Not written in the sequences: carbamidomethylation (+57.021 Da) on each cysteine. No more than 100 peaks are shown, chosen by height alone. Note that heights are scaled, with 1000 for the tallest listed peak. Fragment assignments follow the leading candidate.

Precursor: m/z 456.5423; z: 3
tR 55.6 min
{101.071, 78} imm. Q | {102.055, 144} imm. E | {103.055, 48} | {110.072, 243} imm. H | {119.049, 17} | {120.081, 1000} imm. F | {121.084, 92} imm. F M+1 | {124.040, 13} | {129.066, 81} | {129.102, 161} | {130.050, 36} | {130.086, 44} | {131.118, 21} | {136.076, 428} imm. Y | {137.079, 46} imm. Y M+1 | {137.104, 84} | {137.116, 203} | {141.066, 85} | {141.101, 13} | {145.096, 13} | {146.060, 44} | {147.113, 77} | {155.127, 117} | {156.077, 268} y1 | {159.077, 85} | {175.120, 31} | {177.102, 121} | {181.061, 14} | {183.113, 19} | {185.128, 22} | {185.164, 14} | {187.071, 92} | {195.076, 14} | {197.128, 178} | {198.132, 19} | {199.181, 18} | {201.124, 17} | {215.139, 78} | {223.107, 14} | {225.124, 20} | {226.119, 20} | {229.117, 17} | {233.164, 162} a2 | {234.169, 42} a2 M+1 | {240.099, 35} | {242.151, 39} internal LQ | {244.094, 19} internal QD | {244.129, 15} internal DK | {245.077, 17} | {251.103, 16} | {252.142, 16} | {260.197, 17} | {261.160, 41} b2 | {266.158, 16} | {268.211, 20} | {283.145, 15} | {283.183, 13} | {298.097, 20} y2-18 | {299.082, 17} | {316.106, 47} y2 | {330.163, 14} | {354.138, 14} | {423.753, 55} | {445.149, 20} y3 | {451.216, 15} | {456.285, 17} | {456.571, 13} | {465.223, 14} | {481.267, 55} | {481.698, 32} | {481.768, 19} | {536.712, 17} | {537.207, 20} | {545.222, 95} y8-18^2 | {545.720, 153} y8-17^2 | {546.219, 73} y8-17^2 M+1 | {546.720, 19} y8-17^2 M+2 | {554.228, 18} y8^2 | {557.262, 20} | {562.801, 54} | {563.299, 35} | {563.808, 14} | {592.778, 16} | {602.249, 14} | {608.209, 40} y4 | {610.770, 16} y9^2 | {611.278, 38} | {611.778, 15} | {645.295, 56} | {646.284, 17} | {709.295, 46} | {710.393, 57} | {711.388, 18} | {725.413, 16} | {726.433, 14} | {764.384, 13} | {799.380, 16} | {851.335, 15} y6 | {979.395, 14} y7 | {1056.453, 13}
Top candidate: FLQQDKYECH - 99%
PTMs: only the fixed ones | Elemental formula: C60H86N16O19S | Mass error: +5.5 ppm | Taxon: Homo sapiens | Order taken from the database: D5-K6

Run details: The sample was taken from Homo sapiens. Fragmentation mode: HCD.